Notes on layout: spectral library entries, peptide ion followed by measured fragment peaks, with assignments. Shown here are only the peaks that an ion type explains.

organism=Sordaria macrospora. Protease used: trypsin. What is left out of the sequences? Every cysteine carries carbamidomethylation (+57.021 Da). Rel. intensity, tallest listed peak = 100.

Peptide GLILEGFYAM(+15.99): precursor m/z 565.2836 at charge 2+
mz 86.097 abund 100 immonium L/I
mz 120.081 abund 10 immonium F
mz 136.075 abund 26 immonium Y
mz 143.118 abund 8 a2
mz 166.053 abund 38 y1
mz 171.112 abund 11 b2
mz 173.092 abund 7 y2-CH4SO
mz 237.089 abund 30 y2
mz 284.196 abund 21 b3
mz 300.153 abund 8 int(LEG)
mz 368.161 abund 8 int(GFY)
mz 400.151 abund 12 y3
Probability: 99%

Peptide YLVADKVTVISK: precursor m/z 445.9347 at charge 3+
mz 129.102 abund 27 y1-H2O
mz 130.086 abund 6 y1-NH3
mz 136.076 abund 100 immonium Y
mz 143.118 abund 8 int(VA-CO)
mz 147.113 abund 9 y1
mz 171.112 abund 6 int(VA)
mz 173.129 abund 2 int(VT-CO)
mz 185.164 abund 11 int(LV-CO)
mz 201.123 abund 5 int(VT)
mz 213.159 abund 6 int(LV)
mz 216.133 abund 5 y2-H2O
mz 234.145 abund 23 y2
mz 244.129 abund 5 int(DK)
mz 249.159 abund 64 a2
mz 277.155 abund 17 b2
mz 286.139 abund 2 int(VAD)
mz 347.230 abund 9 y3
mz 379.244 abund 1 y7-NH3 2+
mz 387.757 abund 5 y7 2+
mz 414.234 abund 6 int(VADK)
mz 471.783 abund 1 y9-H2O 2+
mz 480.789 abund 16 y9 2+
mz 495.288 abund 3 b9 2+
mz 521.316 abund 1 y10-H2O 2+
mz 543.312 abund 1 b10-NH3 2+
mz 547.344 abund 19 y5
mz 586.865 abund 5 y11 2+
mz 646.414 abund 18 y6
mz 774.510 abund 6 y7
mz 889.537 abund 15 y8
mz 942.561 abund 1 y9-H2O
mz 960.572 abund 14 y9
mz 1059.637 abund 41 y10
Probability: 99%